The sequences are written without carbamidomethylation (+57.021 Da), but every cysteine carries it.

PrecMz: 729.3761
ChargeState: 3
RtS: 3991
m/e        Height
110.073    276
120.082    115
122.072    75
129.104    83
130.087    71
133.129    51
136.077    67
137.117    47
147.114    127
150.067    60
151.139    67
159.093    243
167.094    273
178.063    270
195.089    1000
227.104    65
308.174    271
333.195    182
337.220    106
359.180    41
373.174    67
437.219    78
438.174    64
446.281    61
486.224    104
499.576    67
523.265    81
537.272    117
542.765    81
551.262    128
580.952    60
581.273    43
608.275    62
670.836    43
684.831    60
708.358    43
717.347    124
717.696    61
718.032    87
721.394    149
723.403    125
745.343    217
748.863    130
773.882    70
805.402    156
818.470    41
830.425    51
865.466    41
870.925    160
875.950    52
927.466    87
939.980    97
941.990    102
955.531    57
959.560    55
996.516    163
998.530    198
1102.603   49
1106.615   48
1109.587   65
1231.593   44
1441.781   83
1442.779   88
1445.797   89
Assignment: GHLENGHPELFHQLMLWK [99%]
Modified residues: none; Elemental formula: C101H148N28O25S; Precursor mass error: +7.9 ppm; Explained intensity: 70%; Bond coverage: 15 of 17; Protein match: Gem-associated protein 5 (GEMIN5, Q8TEQ6); Observed mass: 2185.106 Da
Marked peaks: 110.07 -> immonium H, 120.08 -> immonium F, 129.10 -> y1-H2O, 130.09 -> y1-NH3, 147.11 -> y1, 159.09 -> immonium W, 167.09 -> a2, 195.09 -> b2, 227.10 -> int(PE), 308.17 -> b3, 333.20 -> y2, 373.17 -> b7 2+, 437.22 -> b4, 438.17 -> int(ENGH), 446.28 -> y3, 486.22 -> b9 2+, 523.27 -> a5, 542.77 -> b10 2+, 551.26 -> b5, 608.28 -> b6, 684.83 -> b12 2+, 717.35 -> a7, 721.39 -> y11 2+, 745.34 -> b7, 748.86 -> b13 2+, 805.40 -> b14 2+, 818.47 -> y6, 870.93 -> b15 2+, 927.47 -> b16 2+, 939.98 -> y15 2+, 955.53 -> y7, 996.52 -> y16 2+, 1102.60 -> y8, 1231.59 -> b11, 1441.78 -> y11, 1442.78 -> y11 isotope

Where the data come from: The specimen is from Homo sapiens. Conditions of this sample: extract: whole proteome; method: triplex SILAC (light/medium/heavy), basic reversed-phase fractionation, Q Exactive; silac mix: light lenalidomide 1 uM, medium lenalidomide 10 uM, heavy DMSO; fraction: 02. Protein digestion was performed with trypsin. Peptides were fragmented with HCD.